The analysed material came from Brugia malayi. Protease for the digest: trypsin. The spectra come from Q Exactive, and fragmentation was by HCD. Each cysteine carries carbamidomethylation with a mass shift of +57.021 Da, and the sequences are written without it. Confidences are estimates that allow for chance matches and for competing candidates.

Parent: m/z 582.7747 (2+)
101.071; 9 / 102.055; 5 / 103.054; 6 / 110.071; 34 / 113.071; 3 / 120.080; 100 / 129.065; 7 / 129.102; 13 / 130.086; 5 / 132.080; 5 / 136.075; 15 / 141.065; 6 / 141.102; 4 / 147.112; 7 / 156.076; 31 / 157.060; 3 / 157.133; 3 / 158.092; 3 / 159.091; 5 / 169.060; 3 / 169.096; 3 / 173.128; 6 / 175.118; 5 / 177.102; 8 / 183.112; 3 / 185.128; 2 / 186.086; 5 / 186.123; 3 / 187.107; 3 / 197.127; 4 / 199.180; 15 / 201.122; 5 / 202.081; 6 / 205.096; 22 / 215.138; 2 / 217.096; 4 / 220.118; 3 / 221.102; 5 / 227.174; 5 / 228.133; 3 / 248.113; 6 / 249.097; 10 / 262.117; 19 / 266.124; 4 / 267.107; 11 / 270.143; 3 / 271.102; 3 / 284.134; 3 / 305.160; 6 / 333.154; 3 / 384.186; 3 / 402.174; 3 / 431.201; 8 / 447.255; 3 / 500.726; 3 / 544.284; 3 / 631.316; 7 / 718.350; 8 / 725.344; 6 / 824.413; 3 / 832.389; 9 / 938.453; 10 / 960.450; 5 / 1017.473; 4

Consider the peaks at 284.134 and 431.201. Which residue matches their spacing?
Gap 147.067: phenylalanine (F), residue mass 147.068.

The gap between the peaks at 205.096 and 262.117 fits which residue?
Spacing 57.021 -> glycine (G), residue mass 57.021.

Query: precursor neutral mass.
First m/z − 1.00728, then × 2: 1163.535 Da.

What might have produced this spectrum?
FGGANSSLFQH
Conf.: almost certain, 99%

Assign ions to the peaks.
* 101.071 = immonium Q
* 110.071 = immonium H
* 120.080 = immonium F
* 129.065 = internal GA
* 156.076 = y1
* 158.092 = internal AN-CO
* 173.128 = internal SL-CO
* 177.102 = a2
* 183.112 = internal SL-H2O
* 186.086 = internal AN
* 201.122 = internal SL
* 202.081 = internal NS
* 205.096 = b2
* 262.117 = b3
* 266.124 = y2-H2O
* 267.107 = y2-NH3
* 284.134 = y2
* 305.160 = a4
* 333.154 = b4
* 431.201 = y3
* 500.726 = y10-NH3++
* 544.284 = y4
* 631.316 = y5
* 718.350 = y6
* 832.389 = y7
* 960.450 = y9
* 1017.473 = y10